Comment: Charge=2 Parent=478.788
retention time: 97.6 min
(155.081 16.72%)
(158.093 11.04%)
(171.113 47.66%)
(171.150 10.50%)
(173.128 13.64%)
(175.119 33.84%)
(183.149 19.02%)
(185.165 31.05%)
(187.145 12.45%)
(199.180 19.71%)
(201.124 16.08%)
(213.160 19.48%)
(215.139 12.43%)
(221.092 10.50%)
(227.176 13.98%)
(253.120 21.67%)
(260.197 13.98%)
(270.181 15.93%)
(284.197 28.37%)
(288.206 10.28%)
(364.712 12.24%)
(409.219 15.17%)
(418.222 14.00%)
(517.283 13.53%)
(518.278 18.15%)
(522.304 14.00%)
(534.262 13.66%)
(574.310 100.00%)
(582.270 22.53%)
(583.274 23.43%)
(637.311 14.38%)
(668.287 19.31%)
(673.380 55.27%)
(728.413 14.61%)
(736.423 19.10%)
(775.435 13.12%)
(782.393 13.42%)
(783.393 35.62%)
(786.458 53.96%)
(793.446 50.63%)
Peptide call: AVLVGVWGR
P(correct): 0.99
Other candidates: none in contention
Mods: none
Elemental formula: C45H73N13O10
Theoretical neutral mass: 955.5603 Da
Share of listed intensity explained: 41%
Cleavages seen: 6 of 8
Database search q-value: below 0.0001
Observed mass: 955.561 Da
Stretches of unproven order: A1-V2, W7-G8
What each peak is: y1-17 (158.093); b2 (171.113); y1 (175.119); internal LVG (270.181); b3 (284.197); y3 (418.222); y4 (517.283); y5 (574.310); y6 (673.380); y7 (786.458)

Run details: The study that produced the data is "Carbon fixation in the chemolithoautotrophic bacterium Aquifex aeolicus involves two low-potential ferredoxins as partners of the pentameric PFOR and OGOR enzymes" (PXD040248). The biological material was derived from Aquifex aeolicus. Recorded for this sample: strain: VF5; material: cells; medium: SME mineral medium with thiosulfate under H2/CO2; time: late exponential phase; extract: total protein extract (5% SDS), S-Trap digestion. Proteolysis: trypsin. The spectra come from Q Exactive, and fragmentation was by HCD.